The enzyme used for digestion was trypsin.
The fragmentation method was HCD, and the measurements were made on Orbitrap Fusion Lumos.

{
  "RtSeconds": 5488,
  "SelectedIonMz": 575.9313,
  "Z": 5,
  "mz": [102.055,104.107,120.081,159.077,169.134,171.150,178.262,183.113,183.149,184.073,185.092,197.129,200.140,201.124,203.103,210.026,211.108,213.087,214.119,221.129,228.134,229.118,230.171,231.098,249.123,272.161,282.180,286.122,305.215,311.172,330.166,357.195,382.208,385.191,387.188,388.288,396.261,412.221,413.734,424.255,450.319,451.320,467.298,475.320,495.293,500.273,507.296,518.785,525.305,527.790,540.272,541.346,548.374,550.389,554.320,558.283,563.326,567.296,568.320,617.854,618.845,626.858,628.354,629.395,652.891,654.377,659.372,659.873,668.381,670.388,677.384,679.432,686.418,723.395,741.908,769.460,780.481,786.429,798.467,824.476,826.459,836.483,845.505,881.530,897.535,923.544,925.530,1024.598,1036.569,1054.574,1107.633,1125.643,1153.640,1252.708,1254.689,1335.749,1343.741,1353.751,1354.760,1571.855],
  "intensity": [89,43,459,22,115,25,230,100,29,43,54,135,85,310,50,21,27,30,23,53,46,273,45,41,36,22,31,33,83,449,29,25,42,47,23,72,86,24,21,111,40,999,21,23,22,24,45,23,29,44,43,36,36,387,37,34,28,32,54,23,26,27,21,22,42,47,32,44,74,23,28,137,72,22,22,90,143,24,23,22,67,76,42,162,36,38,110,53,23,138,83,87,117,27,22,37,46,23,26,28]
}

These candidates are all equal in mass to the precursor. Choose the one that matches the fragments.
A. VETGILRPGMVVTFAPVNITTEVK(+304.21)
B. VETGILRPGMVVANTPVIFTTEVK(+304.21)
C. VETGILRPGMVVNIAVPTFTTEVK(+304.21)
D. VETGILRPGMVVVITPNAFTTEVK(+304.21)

Best fit: A

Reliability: very high
Matched peaks:
102.06,imm E
120.08,imm F
159.08,int TG
169.13,int PV-CO
185.09,int TT-H2O
197.13,int PV
200.14,int NI-CO
201.12,a2+
203.10,int TT
211.11,b2-H2O+
213.09,int ET-H2O
214.12,int VN
221.13,int TF-CO
228.13,int NI
229.12,b2+
231.10,int ET
249.12,int TF
272.16,int TGI
286.12,int PGM
305.22,intact tag
311.17,int PVN
330.17,b3+
382.21,int APVN
385.19,int PGMV
387.19,b4+
424.26,int PVNI
451.32,y1+
500.27,b5+
518.79,b10-H2O++
525.31,int PVNIT
527.79,b10++
550.39,y2+
568.32,b11-H2O++
617.85,b12-H2O++
626.86,b12++
652.89,y9++
668.38,b13-H2O++
677.38,b13++
679.43,y3+
741.91,b14-H2O++
769.46,b7+
780.48,y4+
786.43,b15++
881.53,y5+
1036.57,b10-H2O+
1054.57,b10+
1125.64,a11+
1153.64,b11+
1252.71,b12+
1335.75,b13-H2O+
1353.75,b13+
1354.76,b13+ iso1
1571.86,b15+